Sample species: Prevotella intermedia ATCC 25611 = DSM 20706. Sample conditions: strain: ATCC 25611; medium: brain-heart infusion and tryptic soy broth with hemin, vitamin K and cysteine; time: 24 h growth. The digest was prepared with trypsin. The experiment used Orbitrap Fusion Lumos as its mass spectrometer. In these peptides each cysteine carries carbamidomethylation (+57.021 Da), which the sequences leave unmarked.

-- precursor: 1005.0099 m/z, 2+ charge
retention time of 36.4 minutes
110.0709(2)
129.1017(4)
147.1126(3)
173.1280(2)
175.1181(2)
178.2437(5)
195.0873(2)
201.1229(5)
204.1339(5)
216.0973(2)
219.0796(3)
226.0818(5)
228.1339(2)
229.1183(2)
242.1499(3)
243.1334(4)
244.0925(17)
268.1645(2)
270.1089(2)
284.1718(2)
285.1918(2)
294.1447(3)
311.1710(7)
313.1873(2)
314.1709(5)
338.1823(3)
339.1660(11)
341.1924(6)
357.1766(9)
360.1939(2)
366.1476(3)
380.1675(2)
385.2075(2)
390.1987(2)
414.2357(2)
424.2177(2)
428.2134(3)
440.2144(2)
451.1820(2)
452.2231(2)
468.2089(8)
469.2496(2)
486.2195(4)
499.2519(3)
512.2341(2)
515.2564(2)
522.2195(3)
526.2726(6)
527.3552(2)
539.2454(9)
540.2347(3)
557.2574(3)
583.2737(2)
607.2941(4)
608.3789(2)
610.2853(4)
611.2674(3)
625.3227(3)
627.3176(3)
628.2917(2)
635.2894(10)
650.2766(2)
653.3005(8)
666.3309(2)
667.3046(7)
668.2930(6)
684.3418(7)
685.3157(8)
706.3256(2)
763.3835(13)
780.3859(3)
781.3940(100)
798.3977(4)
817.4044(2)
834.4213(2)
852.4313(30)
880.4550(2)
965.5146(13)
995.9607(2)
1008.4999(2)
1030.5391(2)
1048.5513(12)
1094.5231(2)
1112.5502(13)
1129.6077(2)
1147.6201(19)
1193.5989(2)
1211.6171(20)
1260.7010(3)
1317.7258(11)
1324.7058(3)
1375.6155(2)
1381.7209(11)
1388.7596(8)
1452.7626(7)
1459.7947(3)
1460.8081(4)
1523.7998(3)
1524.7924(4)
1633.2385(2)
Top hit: ENLEAAGIVM(ox)LAPGTGQGHK (99%)
Elemental formula: C85H141N25O29S
Theoretical neutral mass: 2008.0048 Da
Cleavages seen: 18 of 19
Neutral mass: 2008.005 Da
Order taken from the database: E1-N2
Annotation: y1 = 147.1126, y2 = 284.1718, y3 = 341.1924, y4 = 469.2496, y5 = 526.2726, y6 = 627.3176, y7 = 684.3418, y8 = 781.3940, y9 = 852.4313, y10 = 965.5146, y11 = 1112.5502, y12 = 1211.6171, y13 = 1324.7058, y14 = 1381.7209, y15 = 1452.7626, y16 = 1523.7998, b2 = 244.0925, b3 = 357.1766, b4 = 486.2195, b5 = 557.2574, b6 = 628.2917, b7 = 685.3157, b8 = 798.3977, y1-H2O = 129.1017, y4-NH3 = 452.2231, y7-H2O = 666.3309, y8-H2O = 763.3835, y9-H2O = 834.4213, y11-CH4SO = 1048.5513, y12-CH4SO = 1147.6201, y12-H2O = 1193.5989, y13-CH4SO = 1260.7010, y14-CH4SO = 1317.7258, y15-CH4SO = 1388.7596, y16-CH4SO = 1459.7947, b2-H2O = 226.0818, b3-H2O = 339.1660, b4-H2O = 468.2089, b5-H2O = 539.2454, b5-NH3 = 540.2347, b6-H2O = 610.2853, b6-NH3 = 611.2674, b7-H2O = 667.3046, b7-NH3 = 668.2930, b8-H2O = 780.3859, a2 = 216.0973, internal-GH = 195.0873, internal-NL = 228.1339, internal-AGI = 242.1499, internal-LE = 243.1334, internal-AAGI = 313.1873, internal-LEA = 314.1709, internal-IVM(ox) = 360.1939, internal-GQGH = 380.1675, internal-LEAA = 385.2075, internal-NLEA = 428.2134, imm. H = 110.0709, y16-CH4SO isotope = 1460.8081, y16 isotope = 1524.7924